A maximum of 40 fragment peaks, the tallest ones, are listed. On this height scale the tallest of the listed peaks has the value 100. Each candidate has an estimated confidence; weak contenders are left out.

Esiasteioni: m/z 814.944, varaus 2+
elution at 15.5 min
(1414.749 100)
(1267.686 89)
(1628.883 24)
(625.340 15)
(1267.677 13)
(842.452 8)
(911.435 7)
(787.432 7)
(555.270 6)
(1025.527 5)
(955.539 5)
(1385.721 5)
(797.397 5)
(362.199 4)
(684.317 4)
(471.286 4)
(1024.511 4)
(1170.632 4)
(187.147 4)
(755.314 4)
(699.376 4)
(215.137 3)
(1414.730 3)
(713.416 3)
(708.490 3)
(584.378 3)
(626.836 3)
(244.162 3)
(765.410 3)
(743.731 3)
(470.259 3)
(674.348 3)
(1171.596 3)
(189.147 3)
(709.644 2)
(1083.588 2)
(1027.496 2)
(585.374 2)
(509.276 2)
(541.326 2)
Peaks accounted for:
244.162	y2
471.286	y4
584.378	y5
713.416	y6
842.452	y7
955.539	y8
1083.588	y9
1170.632	y10
1267.686	y11
1414.749	y12
215.137	b2
362.199	b3
674.348	b6
787.432	b7
1385.721	b12
625.340	y11-H2O++
699.376	y12-NH3++
1027.496	b9-H2O
187.147	a2
1628.883	prec
470.259	int ELNL
555.270	int PSQIE
684.317	int PSQIEE
First choice: TLFPSQIEELNLPK, 0.99
Modified residues: none; Elemental formula: C75H121N17O23; Calculated mass: 1627.8821 Da; Backbone bonds with an ion: 10 of 13; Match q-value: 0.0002; Protein match: Serine protease inhibitor A3K (Serpina3k, P07759); Precursor neutral mass: 1627.873 Da; Residues the ladder does not order: T1-L2, N11-L12, P13-K14

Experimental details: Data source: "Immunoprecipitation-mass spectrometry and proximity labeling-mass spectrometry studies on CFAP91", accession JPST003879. The material is from Mus musculus. Recorded for this sample: method: nanoLC-MS/MS, timsTOF Pro. The protease used was trypsin.